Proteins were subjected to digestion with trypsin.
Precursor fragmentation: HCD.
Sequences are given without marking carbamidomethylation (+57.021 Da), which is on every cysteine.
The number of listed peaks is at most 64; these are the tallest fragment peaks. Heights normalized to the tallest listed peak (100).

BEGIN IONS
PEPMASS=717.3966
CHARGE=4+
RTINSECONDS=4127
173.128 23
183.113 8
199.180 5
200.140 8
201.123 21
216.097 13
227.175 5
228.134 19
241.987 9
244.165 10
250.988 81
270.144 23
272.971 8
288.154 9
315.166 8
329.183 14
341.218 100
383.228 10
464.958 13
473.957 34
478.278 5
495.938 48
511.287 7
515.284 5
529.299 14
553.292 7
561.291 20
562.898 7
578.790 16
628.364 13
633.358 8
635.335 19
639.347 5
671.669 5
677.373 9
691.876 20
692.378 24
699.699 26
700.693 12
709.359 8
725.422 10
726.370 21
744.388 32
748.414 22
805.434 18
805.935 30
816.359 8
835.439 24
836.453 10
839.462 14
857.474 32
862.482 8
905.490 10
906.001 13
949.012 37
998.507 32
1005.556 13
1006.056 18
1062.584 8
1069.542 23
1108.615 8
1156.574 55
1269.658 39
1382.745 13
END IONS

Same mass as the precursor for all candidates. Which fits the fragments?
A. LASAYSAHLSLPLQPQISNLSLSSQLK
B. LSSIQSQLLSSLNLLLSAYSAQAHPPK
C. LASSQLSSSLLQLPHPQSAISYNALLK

It is B, LSSIQSQLLSSLNLLLSAYSAQAHPPK. How many b and y ions does each candidate match? 1 for A, 23 for B and 0 for C.

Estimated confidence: 0.99
Ion assignments: y3 at 341.218, y11 at 1156.574, y12 at 1269.658, y18(2+) at 949.012, b7 at 744.388, b8 at 857.474, y9 at 998.507, y15(2+) isotope at 805.935, y8 at 835.439, y13(2+) isotope at 692.378, b3-H2O at 270.144, y10 at 1069.542, a2 at 173.128, y7 at 748.414, b7-H2O at 726.370, b2 at 201.123, y13(2+) at 691.876, int. LN at 228.134, y12(2+) at 635.335, y15(2+) at 805.434, y19(2+) isotope at 1006.056, y11(2+) at 578.790, b5 at 529.299, b8-H2O at 839.462, int. SIQ at 329.183, int. QS at 216.097, y13 at 1382.745, y19(2+) at 1005.556, y17(2+) at 905.490, y2 at 244.165, b4-H2O at 383.228, b3 at 288.154, y6 at 677.373, int. SLN at 315.166, int. LN-CO at 200.140, b2-H2O at 183.113, b5-H2O at 511.287, y4 at 478.278, int. LL-CO at 199.180, int. LL at 227.175